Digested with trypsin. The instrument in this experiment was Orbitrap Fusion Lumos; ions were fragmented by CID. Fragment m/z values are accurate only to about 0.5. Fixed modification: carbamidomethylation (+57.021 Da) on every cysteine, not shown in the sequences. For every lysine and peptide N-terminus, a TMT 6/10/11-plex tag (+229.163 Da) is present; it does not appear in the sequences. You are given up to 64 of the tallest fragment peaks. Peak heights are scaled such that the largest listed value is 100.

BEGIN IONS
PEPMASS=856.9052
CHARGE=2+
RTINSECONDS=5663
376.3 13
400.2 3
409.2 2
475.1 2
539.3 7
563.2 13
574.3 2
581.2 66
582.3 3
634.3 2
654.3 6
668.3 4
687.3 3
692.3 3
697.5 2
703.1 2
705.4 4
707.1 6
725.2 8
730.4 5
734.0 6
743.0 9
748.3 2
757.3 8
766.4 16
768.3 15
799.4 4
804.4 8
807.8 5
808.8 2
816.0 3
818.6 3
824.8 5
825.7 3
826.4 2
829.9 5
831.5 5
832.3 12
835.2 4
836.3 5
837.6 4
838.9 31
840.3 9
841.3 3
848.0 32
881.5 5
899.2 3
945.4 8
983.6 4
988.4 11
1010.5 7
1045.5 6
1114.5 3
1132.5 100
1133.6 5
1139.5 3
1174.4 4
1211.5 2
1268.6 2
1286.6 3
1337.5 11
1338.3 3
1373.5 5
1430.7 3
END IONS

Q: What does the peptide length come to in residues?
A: 14 residues long.

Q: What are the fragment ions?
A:
| m/z | ion |
|---|---|
| 581.2 | y6+ |
| 668.3 | y7+ |
| 725.2 | y8+ |
| 730.4 | b4+ |
| 988.4 | b6+ |
| 1045.5 | b7+ |
| 1132.5 | b8+ |
| 1286.6 | b10+ |
| 1373.5 | b11+ |
| 1430.7 | b12+ |
| 409.2 | y4-H2O+ |
| 563.2 | y6-H2O+ |
| 836.3 | y9-H2O+ |
| 1114.5 | b8-H2O+ |
| 1211.5 | b9-H2O+ |
| 1268.6 | b10-H2O+ |
| 831.5 | a5+ |
| 848.0 | p-H2O++ |
| 582.3 | y6+ 13C |
| 1133.6 | b8+ 13C |

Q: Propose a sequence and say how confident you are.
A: LCNLEEGSPGSGTY
Reliability: 0.99

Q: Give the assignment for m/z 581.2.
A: m/z 581.2 corresponds to y6+, i.e. the last 6 residues (PGSGTY), charge 1+.

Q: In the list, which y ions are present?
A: y6, y7 and y8.

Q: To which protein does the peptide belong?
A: Exosome complex component CSL4 (EXOSC1, Q9Y3B2), residues 14 to 27.

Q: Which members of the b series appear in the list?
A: b4, b6, b7, b8, b10, b11 and b12.